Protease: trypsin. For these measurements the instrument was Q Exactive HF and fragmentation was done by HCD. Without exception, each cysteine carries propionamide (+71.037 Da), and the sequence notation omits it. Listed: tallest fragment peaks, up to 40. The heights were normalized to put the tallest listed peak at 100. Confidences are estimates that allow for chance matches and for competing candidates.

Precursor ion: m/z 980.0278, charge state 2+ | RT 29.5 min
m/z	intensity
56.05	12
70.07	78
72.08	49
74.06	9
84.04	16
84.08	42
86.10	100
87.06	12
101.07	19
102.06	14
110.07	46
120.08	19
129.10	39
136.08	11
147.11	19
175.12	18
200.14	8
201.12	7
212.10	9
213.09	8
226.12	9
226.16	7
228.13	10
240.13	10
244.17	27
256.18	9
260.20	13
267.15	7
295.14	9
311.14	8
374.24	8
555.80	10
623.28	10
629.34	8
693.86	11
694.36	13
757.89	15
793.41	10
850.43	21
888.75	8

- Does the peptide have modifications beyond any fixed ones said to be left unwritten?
  None to report.

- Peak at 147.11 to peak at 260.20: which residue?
  The gap amounts to 113.09; the matching residue is leucine or isoleucine (L/I) at residue mass 113.08.

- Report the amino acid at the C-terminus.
  Residue: lysine (K).

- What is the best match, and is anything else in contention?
  RVPATTLYAHFEQANIK [99%]

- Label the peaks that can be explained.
  147.11 y1, 260.20 y2, 374.24 y3, 256.18 b2, 555.80 b10^2+, 629.34 b11^2+, 693.86 b12^2+, 757.89 b13^2+, 793.41 b14^2+, 850.43 b15^2+, 129.10 y1-18, 200.14 internal-NI-28, 228.13 internal-NI, 70.07 immonium P, 72.08 immonium V, 74.06 immonium T, 84.04 immonium E-18, 84.08 immonium K-17, 86.10 immonium L/I, 87.06 immonium N, 101.07 immonium Q, 102.06 immonium E, 110.07 immonium H, 120.08 immonium F, 136.08 immonium Y, 694.36 b12^2+ M+1